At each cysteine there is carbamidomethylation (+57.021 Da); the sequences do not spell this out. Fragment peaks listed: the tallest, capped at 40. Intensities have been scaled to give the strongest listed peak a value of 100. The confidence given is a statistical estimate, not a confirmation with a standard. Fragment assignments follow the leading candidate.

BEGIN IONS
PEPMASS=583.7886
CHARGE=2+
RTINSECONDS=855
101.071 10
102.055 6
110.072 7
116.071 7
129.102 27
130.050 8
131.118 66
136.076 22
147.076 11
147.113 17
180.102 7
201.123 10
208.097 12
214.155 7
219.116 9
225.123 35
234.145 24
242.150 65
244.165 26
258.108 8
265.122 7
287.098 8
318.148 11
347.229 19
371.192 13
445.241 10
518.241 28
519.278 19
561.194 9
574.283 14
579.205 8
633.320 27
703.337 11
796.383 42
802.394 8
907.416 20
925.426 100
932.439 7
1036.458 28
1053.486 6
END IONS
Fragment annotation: 147.11 y1 +K; 234.15 y2 +S; 347.23 y3 +I; 519.28 y5 +GD; 633.32 y6 +N; 796.38 y7 +Y; 925.43 y8 +E; 1053.49 y9 +Q; 242.15 b2 +LQ; 371.19 b3 +E; 129.10 y1-H2O; 907.42 y8-H2O; 1036.46 y9-NH3; 518.24 y9-H2O^2; 225.12 b2-NH3; 214.16 a2; 201.12 IS internal; 258.11 QE internal; 287.10 NGD internal; 101.07 imm Q; 102.06 imm E; 136.08 imm Y
Leading candidate: LQEYNGDISK
How sure: 99%
Calculated monoisotopic mass: 1165.5615 Da | Explained intensity: 69% | Bond coverage: 8 of 9 | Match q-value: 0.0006 | Residues the ladder does not order: G6-D7

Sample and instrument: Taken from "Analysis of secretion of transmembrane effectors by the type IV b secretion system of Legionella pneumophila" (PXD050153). The sample is from Legionella pneumophila. Protease: trypsin. MS/MS on Q Exactive, fragmentation by HCD.